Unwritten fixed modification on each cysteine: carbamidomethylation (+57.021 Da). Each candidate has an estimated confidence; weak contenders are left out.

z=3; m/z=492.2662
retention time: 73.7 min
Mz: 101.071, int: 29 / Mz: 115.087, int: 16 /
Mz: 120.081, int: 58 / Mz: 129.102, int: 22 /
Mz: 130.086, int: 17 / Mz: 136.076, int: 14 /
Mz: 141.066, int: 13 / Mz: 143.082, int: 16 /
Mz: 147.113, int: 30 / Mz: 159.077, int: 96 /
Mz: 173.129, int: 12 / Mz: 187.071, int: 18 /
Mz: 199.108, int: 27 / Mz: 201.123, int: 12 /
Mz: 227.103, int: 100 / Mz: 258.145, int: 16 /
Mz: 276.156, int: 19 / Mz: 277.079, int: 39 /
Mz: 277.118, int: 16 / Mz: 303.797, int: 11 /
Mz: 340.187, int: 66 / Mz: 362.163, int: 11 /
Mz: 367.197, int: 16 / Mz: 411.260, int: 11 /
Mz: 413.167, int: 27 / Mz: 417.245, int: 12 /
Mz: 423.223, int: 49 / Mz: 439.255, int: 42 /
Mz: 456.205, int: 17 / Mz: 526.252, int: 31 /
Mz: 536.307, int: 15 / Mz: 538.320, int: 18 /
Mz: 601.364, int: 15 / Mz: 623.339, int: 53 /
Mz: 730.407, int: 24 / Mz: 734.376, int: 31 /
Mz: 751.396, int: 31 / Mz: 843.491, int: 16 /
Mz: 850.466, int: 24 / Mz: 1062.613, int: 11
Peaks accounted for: 147.113 y1 +K, 276.156 y2 +E, 423.223 y3 +F, 536.307 y4 +L, 623.339 y5 +S, 751.396 y6 +Q, 850.466 y7 +V, 1062.613 y9 +IV, 187.071 b2 +DA, 413.167 b4 +PE, 526.252 b5 +I, 129.102 y1-H2O, 130.086 y1-NH3, 258.145 y2-H2O, 734.376 y6-NH3, 367.197 y6-H2O^2+, 159.077 a2, 173.129 internal SL-CO, 199.108 internal PE-CO, 201.123 internal SL, 227.103 internal PE, 277.118 internal FE, 340.187 internal PEI, 439.255 internal PEIV, 538.320 internal PEIVV, 101.071 imm. Q, 120.081 imm. F
Likeliest peptide: DAPEIVVQSLFEK
ID confidence: 99%
Monoisotopic mass: 1473.7715 Da; Mass error: +3.6 ppm; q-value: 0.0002; From protein: Calcium-binding protein LPS1-alpha-like (LOC116299632, A0A6P8IDD9); Measured neutral mass: 1473.777 Da; Residues the ladder does not order: D1-A2, P3-E4

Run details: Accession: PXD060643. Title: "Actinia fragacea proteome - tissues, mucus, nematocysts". The origin of the sample is Actinia fragacea. Sample details: extract: SDT buffer protein extract, trypsin digest. The peptides come from proteins digested with trypsin. The measurements used Q Exactive HF as the mass spectrometer and HCD for fragmentation.